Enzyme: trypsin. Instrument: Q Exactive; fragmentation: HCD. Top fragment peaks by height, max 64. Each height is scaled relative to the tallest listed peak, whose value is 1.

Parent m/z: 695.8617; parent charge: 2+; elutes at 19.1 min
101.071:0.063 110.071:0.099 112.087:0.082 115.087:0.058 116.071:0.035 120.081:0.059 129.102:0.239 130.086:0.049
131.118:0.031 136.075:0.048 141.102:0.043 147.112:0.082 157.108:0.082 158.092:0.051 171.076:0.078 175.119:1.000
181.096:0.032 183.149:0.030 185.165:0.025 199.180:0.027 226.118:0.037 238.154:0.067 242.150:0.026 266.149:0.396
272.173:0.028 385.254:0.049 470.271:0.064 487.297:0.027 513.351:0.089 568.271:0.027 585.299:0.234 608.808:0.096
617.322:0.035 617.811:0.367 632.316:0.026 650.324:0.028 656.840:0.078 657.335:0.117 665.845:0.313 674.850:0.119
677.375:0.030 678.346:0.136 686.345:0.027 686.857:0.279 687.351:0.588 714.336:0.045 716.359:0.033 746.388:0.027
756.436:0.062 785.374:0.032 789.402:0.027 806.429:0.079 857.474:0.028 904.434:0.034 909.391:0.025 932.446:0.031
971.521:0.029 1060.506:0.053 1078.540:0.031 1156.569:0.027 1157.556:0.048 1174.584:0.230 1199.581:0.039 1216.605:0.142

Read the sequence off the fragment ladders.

Since the precursor at m/z 695.8617 has charge 2+, its neutral mass is 1389.709 Da.

y-ion series, C-terminus onward, starting at 19.018 (water plus a proton):
y1 175.119: +156.101 = R
y(n) 677.375: +502.256 = an unresolved gap
y(n) 806.429: +129.054 = E
From the last y ion to the intact peptide (MH+): 584.29 = an unresolved gap

From a start of one proton (1.007), the b ions read from the N-terminal end:
b(n) 470.271: +469.264 = an unresolved gap
b(n) 585.299: +115.028 = D
b(n) 714.336: +129.037 = E
b(n) 785.374: +71.038 = A
b(n) 932.446: +147.072 = F
b(n) 1060.506: +128.060 = Q
b(n) 1216.605: +156.099 = R
Delta mass, final b ion to full peptide (MH+ minus water): 156.10 = R

Reading, N- to C-terminus: {469.264}DEAFQRR (unresolved stretches are given as masses).

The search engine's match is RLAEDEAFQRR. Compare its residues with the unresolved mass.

469.264: RLAE, 469.265 by calculation
Peptide mass: 1389.711 Da (calculated).

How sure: 0.99
Marked peaks: 101.07 = Imm-Q, 112.09 = Imm-R-NH3, 120.08 = Imm-F, 157.11 = y1-H2O, 158.09 = y1-NH3, 175.12 = y1, 470.27 = b4, 568.27 = b5-NH3, 585.30 = b5, 608.81 = b10++, 617.81 = y10++, 677.38 = y5, 686.35 = a6, 686.86 = p-H2O++, 687.35 = p-NH3++, 714.34 = b6, 785.37 = b7, 789.40 = y6-NH3, 806.43 = y6, 904.43 = y7-NH3, 932.45 = b8, 1060.51 = b9, 1199.58 = b10-NH3, 1216.61 = b10